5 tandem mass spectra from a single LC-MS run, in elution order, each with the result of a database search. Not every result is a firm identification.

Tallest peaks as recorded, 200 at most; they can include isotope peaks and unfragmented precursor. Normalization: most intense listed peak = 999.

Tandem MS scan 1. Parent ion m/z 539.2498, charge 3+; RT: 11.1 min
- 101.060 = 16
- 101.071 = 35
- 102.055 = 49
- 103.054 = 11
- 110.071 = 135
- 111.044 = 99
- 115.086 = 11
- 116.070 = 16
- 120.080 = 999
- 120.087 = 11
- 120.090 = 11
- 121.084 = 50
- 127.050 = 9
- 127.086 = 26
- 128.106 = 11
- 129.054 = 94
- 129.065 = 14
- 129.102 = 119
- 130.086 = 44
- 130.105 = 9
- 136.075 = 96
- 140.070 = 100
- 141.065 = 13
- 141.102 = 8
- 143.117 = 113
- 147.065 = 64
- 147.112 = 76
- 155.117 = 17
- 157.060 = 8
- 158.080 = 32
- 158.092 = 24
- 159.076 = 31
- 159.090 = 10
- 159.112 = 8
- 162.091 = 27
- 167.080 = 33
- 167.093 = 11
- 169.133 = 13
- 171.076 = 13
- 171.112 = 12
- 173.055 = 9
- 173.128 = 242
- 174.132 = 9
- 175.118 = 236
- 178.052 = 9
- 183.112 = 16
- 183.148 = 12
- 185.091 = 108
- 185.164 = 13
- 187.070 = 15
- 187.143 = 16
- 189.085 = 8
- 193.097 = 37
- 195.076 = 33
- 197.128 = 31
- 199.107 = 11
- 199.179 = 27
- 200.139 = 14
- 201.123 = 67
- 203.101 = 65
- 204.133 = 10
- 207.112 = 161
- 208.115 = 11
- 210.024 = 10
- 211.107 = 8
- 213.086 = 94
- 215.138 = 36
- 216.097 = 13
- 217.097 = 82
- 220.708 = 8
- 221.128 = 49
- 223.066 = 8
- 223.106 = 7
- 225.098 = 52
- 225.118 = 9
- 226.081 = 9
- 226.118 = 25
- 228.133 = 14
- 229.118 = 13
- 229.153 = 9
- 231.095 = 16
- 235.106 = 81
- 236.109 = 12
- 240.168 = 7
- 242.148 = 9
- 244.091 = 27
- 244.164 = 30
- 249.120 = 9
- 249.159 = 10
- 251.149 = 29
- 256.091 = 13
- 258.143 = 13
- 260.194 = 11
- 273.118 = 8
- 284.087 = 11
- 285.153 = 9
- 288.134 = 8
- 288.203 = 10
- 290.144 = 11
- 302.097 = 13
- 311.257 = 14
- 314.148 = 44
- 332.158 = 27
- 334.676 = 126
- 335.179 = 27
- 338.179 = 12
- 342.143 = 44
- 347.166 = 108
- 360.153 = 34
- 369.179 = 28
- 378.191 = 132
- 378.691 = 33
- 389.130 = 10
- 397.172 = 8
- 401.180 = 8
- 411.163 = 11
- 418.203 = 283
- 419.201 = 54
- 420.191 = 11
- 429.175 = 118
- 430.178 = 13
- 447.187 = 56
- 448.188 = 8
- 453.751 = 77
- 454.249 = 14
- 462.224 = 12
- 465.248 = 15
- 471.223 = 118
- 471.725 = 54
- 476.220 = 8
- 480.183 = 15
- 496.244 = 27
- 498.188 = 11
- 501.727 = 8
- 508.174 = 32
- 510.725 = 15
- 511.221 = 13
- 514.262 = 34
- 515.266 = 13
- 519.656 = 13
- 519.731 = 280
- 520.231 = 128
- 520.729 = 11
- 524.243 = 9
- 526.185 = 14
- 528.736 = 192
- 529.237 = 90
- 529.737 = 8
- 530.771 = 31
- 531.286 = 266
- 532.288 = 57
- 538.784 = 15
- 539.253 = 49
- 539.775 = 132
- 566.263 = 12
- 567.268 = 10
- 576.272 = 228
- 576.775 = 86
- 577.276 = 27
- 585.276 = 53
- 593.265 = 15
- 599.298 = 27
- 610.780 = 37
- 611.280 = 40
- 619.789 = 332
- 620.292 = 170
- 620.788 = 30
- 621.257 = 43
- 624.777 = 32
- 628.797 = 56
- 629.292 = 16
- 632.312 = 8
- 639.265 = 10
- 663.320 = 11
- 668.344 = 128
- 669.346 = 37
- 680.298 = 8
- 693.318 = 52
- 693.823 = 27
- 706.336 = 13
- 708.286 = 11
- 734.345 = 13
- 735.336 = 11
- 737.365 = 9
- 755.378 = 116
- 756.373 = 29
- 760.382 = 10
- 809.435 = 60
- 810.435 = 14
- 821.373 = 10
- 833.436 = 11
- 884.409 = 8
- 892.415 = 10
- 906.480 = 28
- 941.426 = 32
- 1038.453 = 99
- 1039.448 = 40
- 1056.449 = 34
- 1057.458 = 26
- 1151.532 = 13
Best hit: none found

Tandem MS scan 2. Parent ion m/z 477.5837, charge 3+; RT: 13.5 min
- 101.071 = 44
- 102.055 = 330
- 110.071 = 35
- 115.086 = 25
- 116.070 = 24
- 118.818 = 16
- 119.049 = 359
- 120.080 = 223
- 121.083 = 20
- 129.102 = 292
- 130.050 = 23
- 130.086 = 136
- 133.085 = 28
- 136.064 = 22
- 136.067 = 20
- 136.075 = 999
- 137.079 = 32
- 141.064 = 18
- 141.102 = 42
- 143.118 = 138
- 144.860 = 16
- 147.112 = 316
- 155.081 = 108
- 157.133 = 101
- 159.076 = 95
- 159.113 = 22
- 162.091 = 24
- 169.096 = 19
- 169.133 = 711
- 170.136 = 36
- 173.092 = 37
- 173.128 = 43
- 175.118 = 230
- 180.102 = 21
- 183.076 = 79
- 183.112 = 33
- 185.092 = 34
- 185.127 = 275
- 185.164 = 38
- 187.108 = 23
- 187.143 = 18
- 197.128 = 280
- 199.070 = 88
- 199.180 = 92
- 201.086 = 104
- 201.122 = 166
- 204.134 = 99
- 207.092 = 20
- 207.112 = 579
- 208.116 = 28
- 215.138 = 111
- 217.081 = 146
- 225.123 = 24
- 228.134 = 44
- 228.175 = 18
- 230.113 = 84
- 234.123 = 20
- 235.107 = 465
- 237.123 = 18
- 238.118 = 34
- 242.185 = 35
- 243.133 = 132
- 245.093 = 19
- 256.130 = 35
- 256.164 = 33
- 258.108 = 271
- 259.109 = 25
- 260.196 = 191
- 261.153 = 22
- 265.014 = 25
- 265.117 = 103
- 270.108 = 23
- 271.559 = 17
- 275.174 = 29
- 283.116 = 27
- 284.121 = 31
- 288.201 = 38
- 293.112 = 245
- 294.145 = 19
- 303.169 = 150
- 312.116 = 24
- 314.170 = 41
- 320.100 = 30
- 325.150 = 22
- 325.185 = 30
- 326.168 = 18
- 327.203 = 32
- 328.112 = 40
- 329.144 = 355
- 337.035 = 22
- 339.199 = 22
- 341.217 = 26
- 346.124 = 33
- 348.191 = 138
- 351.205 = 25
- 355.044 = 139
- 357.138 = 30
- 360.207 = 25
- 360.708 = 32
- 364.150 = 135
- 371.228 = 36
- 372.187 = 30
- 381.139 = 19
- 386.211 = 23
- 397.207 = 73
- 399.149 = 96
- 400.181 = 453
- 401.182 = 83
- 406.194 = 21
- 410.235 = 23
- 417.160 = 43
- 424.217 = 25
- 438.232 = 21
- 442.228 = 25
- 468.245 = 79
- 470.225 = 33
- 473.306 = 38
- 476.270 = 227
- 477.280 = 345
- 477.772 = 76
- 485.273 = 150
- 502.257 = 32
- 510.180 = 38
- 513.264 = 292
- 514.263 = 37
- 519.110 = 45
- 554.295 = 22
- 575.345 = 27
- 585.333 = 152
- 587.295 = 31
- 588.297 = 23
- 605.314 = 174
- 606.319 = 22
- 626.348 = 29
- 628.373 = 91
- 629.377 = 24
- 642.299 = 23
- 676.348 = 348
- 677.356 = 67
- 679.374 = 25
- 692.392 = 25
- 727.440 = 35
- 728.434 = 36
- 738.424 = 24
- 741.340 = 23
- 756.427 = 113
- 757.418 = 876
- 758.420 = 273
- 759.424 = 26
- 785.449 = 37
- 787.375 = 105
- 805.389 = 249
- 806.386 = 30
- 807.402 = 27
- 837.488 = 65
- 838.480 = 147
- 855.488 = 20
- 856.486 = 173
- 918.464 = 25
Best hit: [Carbamidomethyl]-AEAAIIEAESEIK [70%]; something unlisted [30%]
Labelled peaks: y1 +K at 147.112; y2 +I at 260.196; y5 +ESE at 605.314; y6 +A at 676.348; y7 +E at 805.389; b2 +[Carbamidomethyl]-AE at 258.108; b3 +A at 329.144; b4 +A at 400.181; b5 +I at 513.264; b6 +I at 626.348; y1-H2O at 129.102; y1-NH3 at 130.086; y2-H2O at 242.185; y3-H2O at 371.228; y5-H2O at 587.295; y7-H2O at 787.375; a1 at 101.071; a2 at 230.113; a4 at 372.187; a5 at 485.273; int AAI at 256.164; int IEA at 314.170; int ESE-H2O at 328.112; int ESE at 346.124; int EAES at 417.160; immonium E at 102.055; b2 iso1 at 259.109; b4 iso1 at 401.182; b5 iso1 at 514.263; y5-H2O iso1 at 588.297; y5 iso1 at 606.319; y6 iso1 at 677.356; y7 iso1 at 806.386

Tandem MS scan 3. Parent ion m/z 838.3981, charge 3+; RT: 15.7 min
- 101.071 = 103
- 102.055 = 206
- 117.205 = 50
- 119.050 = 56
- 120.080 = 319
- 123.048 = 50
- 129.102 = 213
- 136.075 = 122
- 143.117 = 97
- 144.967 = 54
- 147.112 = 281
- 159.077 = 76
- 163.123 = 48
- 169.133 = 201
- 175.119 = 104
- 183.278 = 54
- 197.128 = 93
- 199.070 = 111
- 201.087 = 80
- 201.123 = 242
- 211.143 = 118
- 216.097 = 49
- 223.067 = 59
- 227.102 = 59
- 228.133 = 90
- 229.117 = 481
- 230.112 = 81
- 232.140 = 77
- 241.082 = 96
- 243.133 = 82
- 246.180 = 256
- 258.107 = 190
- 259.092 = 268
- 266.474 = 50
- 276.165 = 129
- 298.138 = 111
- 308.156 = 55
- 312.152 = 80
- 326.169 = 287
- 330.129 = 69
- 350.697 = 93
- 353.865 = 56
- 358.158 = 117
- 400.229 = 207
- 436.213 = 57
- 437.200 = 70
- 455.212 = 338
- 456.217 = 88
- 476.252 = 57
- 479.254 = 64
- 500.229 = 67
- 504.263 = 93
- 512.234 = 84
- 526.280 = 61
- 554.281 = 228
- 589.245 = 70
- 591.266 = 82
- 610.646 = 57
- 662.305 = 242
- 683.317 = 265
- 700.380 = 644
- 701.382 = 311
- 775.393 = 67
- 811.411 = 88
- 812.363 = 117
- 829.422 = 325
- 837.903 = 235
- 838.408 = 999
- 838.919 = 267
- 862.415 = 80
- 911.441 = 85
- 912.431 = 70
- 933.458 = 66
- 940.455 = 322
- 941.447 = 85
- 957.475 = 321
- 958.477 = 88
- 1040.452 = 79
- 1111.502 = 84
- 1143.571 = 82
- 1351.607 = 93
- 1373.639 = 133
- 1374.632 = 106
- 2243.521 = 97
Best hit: VEEPVEEVEAEESVQEPVEEVK at M+1 [99%]
Labelled peaks: y1 +K at 147.112; y2 +V at 246.180; y4 +EE at 504.263; y6 +PV at 700.380; y6^2 at 350.697; y7 +E at 829.422; y8 +Q at 957.475; y8^2 at 479.254; y10 +SV at 1143.571; b2 +VE at 229.117; b3 +E at 358.158; b4 +P at 455.212; b5 +V at 554.281; b6 +E at 683.317; b7 +E at 812.363; b8 +V at 911.441; b10 +EA at 1111.502; y1-H2O at 129.102; y7-H2O at 811.411; y8-NH3 at 940.455; b4-H2O at 437.200; b12-H2O at 1351.607; a2 at 201.123; int PV-CO at 169.133; int PV at 197.128; int EA at 201.087; int EP at 227.102; int VQ at 228.133; int QE-CO at 230.112; int EE-H2O at 241.082; int QE at 258.107; int EE at 259.092; int EPV-H2O at 308.156; int EPV at 326.169; int EAE at 330.129; immonium Q at 101.071; immonium E at 102.055; b4 iso1 at 456.217; y6 iso1 at 701.382; y8 iso1 at 958.477

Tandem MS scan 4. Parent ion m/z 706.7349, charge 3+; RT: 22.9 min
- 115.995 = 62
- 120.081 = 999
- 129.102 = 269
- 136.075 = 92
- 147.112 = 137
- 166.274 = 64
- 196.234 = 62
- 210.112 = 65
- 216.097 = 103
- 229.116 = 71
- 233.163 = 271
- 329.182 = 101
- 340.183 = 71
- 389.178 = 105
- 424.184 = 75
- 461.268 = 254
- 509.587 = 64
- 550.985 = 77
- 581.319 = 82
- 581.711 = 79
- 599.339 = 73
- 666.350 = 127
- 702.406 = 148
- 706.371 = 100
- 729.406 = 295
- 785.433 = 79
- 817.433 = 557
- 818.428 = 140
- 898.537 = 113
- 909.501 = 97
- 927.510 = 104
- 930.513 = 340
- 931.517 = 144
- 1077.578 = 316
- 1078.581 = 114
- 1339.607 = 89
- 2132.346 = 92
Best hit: EKVEILSQLFLDQLNSLK at M+1 [90%]
Labelled peaks: y1 +K at 147.112; y4 +NSL at 461.268; y6 +QL at 702.406; y7 +D at 817.433; y8 +L at 930.513; y9 +F at 1077.578; b5 at 599.339; b8 +LSQ at 927.510; y1-H2O at 129.102; b3-NH3 at 340.183; b5-H2O at 581.319; b8-H2O at 909.501; int SQ at 216.097; int VE at 229.116; int LSQ at 329.182; immonium F at 120.081; y8 iso1 at 931.517; y9 iso1 at 1078.581

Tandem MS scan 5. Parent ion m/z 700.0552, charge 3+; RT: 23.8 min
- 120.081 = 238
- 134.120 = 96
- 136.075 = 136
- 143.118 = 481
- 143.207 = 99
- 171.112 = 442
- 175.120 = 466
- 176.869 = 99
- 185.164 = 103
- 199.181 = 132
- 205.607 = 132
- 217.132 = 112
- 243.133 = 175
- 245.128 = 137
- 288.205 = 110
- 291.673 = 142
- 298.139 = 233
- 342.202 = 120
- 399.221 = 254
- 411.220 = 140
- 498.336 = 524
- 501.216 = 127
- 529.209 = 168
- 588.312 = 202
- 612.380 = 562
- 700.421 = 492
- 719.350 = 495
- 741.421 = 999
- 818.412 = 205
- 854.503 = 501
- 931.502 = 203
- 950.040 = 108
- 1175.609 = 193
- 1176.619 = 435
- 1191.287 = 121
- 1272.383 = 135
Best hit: AVLDIPEALPFLVTEENVK at M+1 [90%]
Labelled peaks: y6 at 719.350; y7 +V at 818.412; y8 +L at 931.502; y10 +PF at 1175.609; y10^2 at 588.312; b2 +AV at 171.112; b4 +LD at 399.221; a2 at 143.118; int PEA at 298.139; int IPEA at 411.220; immonium F at 120.081; y10 iso1 at 1176.619

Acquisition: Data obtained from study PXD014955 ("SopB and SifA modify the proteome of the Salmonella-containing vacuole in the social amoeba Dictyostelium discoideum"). Species in the dataset: Dictyostelium discoideum and Salmonella enterica subsp. enterica serovar Typhimurium str. 14028S. The study asks how the Salmonella Typhimurium effectors SopB and SifA remodel the Salmonella-containing vacuole in the amoeba Dictyostelium discoideum. Fractions enriched in the vacuoles were isolated from amoebae infected with wild-type, sopB or sifA bacteria and analysed by gel-fractionated shotgun proteomics. Recorded for this sample: fraction: gel slice 3. Proteolysis: trypsin. The fragmentation method was HCD, and the measurements were made on Q Exactive.